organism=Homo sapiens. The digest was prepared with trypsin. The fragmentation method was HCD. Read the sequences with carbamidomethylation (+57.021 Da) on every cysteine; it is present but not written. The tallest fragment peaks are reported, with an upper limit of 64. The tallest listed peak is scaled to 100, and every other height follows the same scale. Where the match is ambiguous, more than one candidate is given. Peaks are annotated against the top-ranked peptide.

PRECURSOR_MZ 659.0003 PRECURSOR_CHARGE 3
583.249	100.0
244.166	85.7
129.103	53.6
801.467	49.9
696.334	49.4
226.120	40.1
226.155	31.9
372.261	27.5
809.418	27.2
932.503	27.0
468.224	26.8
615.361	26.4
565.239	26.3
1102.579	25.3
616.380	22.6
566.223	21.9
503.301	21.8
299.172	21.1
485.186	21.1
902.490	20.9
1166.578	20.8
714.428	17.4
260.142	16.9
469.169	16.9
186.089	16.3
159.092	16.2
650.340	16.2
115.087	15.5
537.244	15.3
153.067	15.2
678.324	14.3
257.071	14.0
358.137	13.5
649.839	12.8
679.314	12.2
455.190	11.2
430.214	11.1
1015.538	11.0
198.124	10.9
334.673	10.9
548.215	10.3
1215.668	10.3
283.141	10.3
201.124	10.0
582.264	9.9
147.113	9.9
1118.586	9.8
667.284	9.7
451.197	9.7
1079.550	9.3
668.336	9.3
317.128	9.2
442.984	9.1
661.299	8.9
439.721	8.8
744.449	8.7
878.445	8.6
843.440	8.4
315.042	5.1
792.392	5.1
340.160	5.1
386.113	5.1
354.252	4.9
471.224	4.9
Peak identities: 147.113 -> y1, 244.166 -> y2, 372.261 -> y3, 503.301 -> y4, 744.449 -> y6, 801.467 -> y7, 932.503 -> y8, 1079.550 -> y9, 1166.578 -> y10, 226.120 -> b2, 283.141 -> b3, 340.160 -> b4, 468.224 -> b5, 583.249 -> b6, 696.334 -> b7, 809.418 -> b8, 129.103 -> y1-H2O, 226.155 -> y2-H2O, 354.252 -> y3-H2O, 1102.579 -> y10-CH4SO, 1215.668 -> y11-CH4SO, 451.197 -> b5-NH3, 565.239 -> b6-H2O, 566.223 -> b6-NH3, 678.324 -> b7-H2O, 679.314 -> b7-NH3, 792.392 -> b8-NH3, 878.445 -> b9-H2O, 198.124 -> a2, 668.336 -> a7, 186.089 -> internal QG, 201.124 -> internal LS, 260.142 -> internal MK, 299.172 -> internal GQL, 317.128 -> internal MGQ, 358.137 -> internal GGQD, 430.214 -> internal MGQL
Ranking:
1) PQGGQDILSM[Oxidation]MGQLMKPK (95%)
2) PQGGQDILSMM[Oxidation]GQLMKPK (5%)
Formula: C83H143N23O26S3; Theoretical neutral mass: 1973.9737 Da; Precursor mass error: +2.7 ppm; Intensity explained: 71%; Bond coverage: 15 of 17; Organism: Homo sapiens; Measured neutral mass: 1973.979 Da; Order not fixed by the main ion series: P1-Q2, Q13-L14